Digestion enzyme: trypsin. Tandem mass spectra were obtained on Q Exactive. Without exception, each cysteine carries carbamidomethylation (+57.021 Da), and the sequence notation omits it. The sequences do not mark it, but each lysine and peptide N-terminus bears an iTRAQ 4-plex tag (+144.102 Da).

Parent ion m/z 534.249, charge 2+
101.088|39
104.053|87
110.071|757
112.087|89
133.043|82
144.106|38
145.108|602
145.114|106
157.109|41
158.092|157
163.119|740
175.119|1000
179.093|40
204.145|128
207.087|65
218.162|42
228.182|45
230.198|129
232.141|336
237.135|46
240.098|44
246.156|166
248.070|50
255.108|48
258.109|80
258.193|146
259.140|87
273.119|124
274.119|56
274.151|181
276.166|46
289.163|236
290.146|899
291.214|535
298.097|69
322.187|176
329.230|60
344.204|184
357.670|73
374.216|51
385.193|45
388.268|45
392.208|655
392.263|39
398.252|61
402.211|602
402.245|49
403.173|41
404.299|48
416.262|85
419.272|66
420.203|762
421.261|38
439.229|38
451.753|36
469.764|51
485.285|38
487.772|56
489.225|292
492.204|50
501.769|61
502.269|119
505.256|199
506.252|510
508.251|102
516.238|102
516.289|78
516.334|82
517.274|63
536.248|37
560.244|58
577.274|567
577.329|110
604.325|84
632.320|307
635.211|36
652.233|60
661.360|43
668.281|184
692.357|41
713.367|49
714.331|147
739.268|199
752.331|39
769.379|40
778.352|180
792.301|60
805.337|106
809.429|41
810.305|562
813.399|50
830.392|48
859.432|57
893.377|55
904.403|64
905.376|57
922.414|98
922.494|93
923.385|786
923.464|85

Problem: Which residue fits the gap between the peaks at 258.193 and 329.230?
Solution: Difference 71.037, in line with alanine (A) (residue mass 71.037).

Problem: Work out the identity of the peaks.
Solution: 112.087 is imm R-NH3, 133.043 is imm C(cam), 145.108 is intact tag, 157.109 is y1-H2O, 158.092 is y1-NH3, 175.119 is y1, 230.198 is a1, 258.193 is b1, 273.119 is y2-NH3, 290.146 is y2, 329.230 is b2, 388.268 is a3, 398.252 is b3-H2O, 416.262 is b3, 492.204 is y4, 635.211 is y5-NH3, 652.233 is y5, 739.268 is y6, 778.352 is b6, 810.305 is y7, 893.377 is b7

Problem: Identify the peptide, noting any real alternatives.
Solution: LASCSDDR [0.99]

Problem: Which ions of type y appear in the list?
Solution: y1, y2, y4, y5, y6 and y7.

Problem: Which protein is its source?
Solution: Probable cytosolic iron-sulfur protein assembly protein CIAO1 (Ciao1, Q99KN2), residues 209 to 216.

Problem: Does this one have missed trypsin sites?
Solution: No.

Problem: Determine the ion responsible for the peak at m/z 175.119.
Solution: The ion y1 accounts for m/z 175.119: the last residue (R), charge 1+.